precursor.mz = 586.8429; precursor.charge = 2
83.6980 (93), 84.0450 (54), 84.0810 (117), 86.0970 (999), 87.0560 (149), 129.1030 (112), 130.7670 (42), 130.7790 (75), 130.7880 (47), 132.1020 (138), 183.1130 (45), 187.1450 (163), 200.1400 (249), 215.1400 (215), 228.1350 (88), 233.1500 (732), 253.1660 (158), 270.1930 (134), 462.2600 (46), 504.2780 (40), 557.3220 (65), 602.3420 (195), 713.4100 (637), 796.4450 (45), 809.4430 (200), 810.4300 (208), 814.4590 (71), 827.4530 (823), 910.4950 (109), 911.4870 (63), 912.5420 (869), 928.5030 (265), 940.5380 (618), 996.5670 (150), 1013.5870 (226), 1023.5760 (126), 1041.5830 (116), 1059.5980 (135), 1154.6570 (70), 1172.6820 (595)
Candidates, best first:
- IRWEKNITL (confident)
Explained intensity: 82%; Cleavages seen: 6 of 8; Residues the ladder does not order: W3-K5
Matched peaks:
- y1, 132.1020
- y2, 233.1500
- y8, 1059.5980
- b2, 270.1930
- b5, 713.4100
- b6, 827.4530
- b7, 940.5380
- b8, 1041.5830
- y2-H2O, 215.1400
- b2-NH3, 253.1660
- b6-H2O, 809.4430
- b6-NH3, 810.4300
- b7-NH3++, 462.2600
- b8-H2O, 1023.5760
- a7, 912.5420
- a8, 1013.5870
- p, 1172.6820
- internal NI-CO, 200.1400
- internal NI, 228.1350
- imm. E-H2O, 84.0450
- imm. K-NH3, 84.0810
- imm. L/I, 86.0970
- imm. N, 87.0560

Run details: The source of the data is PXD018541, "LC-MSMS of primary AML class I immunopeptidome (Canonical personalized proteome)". This sample is of Homo sapiens origin. Recorded for this sample: material: leukemic blasts; clinical group: acute myeloid leukemia; extract: MHC class I peptides. The peptides went into the measurement without being digested by a protease. The peptides were measured on Q Exactive HF.